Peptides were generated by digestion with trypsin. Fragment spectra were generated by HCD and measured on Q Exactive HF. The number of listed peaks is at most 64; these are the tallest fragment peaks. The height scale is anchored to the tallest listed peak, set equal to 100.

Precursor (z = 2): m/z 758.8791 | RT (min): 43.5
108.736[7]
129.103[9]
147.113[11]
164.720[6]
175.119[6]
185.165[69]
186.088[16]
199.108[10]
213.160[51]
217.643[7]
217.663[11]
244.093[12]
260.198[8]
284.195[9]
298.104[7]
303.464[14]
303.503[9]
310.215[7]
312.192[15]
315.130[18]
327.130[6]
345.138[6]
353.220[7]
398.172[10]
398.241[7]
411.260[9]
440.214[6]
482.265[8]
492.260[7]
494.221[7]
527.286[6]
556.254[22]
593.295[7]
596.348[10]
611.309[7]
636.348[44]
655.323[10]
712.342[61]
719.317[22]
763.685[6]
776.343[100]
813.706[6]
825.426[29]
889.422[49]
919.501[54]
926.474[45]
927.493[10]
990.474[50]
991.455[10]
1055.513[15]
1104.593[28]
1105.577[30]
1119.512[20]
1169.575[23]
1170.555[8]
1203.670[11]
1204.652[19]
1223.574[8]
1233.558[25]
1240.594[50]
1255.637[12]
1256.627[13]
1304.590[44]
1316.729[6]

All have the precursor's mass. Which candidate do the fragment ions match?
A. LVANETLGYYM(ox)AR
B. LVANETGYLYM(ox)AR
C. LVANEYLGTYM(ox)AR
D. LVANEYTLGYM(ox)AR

Answer: A

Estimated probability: 0.99
Explained peaks: y1 175.12, y4 556.25, y5 719.32, y6 776.34, y7 889.42, y8 990.47, y9 1119.51, y10 1233.56, y11 1304.59, b2 213.16, b3 284.20, b4 398.24, b5 527.29, y4-CH4SO 492.26, y5-CH4SO 655.32, y6-CH4SO 712.34, y7-CH4SO 825.43, y8-CH4SO 926.47, y9-CH4SO 1055.51, y11-CH4SO 1240.59, b6-NH3 611.31, a2 185.17, internal ANE 315.13, internal NET-H2O 327.13, internal NET 345.14